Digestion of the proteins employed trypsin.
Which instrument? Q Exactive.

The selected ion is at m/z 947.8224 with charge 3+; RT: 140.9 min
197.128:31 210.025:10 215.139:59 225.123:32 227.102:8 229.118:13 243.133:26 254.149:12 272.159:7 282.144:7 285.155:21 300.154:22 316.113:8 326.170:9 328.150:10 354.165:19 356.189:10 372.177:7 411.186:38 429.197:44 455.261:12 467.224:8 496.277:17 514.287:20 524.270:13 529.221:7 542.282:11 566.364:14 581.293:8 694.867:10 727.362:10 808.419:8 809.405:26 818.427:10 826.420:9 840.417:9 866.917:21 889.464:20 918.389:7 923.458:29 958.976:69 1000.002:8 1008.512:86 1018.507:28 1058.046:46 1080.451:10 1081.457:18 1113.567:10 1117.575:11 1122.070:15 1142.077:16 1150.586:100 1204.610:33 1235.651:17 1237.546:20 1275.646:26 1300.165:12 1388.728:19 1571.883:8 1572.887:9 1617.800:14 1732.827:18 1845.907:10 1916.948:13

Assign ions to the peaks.
818.427 y6
889.464 y7 +A
1018.507 y8 +E
1117.575 y9 +V
1204.610 y10 +S
1275.646 y11 +A
1388.728 y12 +L
694.867 y12++
1617.800 y14 +ND
809.405 y14++
1732.827 y15 +D
866.917 y15++
1845.907 y16 +L
923.458 y16++
1916.948 y17 +A
958.976 y17++
1008.512 y18++ +V
1058.046 y19++ +V
1122.070 y20++ +Q
1150.586 y21++ +G
1300.165 y24++ +EGI
243.133 b2 +EI
372.177 b3 +E
429.197 b4 +G
542.282 b5 +I
727.362 b7 +GQ
1000.002 y18-NH3++
1113.567 y20-NH3++
1142.077 y21-NH3++
225.123 b2-H2O
354.165 b3-H2O
411.186 b4-H2O
524.270 b5-H2O
581.293 b6-H2O
808.419 b8-H2O
215.139 a2
514.287 a5
229.118 internal-LD
254.149 internal-LAS-H2O
272.159 internal-LAS
282.144 internal-IEG-H2O
285.155 internal-GQV
300.154 internal-IEG

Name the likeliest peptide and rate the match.
* EIEGIGQVVALDNDLASVEAC(cam)QRNIK [99%]

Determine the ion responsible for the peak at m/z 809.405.
It is y14++ at m/z 809.405: the last 14 residues (NDLASVEACQRNIK), charge 2+.

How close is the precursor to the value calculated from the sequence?
The theoretical m/z is 947.8186, which gives an error of +4.1 ppm.